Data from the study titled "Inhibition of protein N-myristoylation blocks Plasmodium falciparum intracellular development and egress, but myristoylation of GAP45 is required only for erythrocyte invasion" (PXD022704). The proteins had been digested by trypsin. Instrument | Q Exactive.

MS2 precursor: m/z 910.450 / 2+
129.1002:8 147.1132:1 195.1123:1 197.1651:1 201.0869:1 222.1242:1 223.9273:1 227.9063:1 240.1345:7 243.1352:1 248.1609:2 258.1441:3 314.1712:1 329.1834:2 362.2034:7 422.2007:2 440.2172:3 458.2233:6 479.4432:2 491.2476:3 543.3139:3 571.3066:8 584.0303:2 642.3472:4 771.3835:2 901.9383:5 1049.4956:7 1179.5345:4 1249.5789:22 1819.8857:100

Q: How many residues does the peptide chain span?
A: The peptide has 16 residues.

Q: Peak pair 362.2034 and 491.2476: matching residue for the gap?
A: The gap comes to 129.0442. The residue that fits is glutamate (E), residue mass 129.0426.

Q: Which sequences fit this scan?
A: KEAEIAETENTLENTK
Probability: 99%

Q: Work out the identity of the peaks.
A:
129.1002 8 none
147.1132 1 y1
195.1123 1 none
197.1651 1 none
201.0869 1 none
222.1242 1 none
223.9273 1 none
227.9063 1 none
240.1345 7 b2-H2O
243.1352 1 none
248.1609 2 y2
258.1441 3 b2
314.1712 1 AEI internal
329.1834 2 b3
362.2034 7 y3
422.2007 2 none
440.2172 3 b4-H2O
458.2233 6 b4
479.4432 2 none
491.2476 3 y4
543.3139 3 a5
571.3066 8 b5
584.0303 2 none
642.3472 4 b6
771.3835 2 b7
901.9383 5 parent-NH3++
1049.4956 7 y9
1179.5345 4 none
1249.5789 22 y11
1819.8857 100 parent

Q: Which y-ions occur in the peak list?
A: y1, y2, y3, y4, y9 and y11.

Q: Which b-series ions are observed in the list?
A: b2, b3, b4, b5, b6 and b7.

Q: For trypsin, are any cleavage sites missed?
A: Missed after K1; count 1.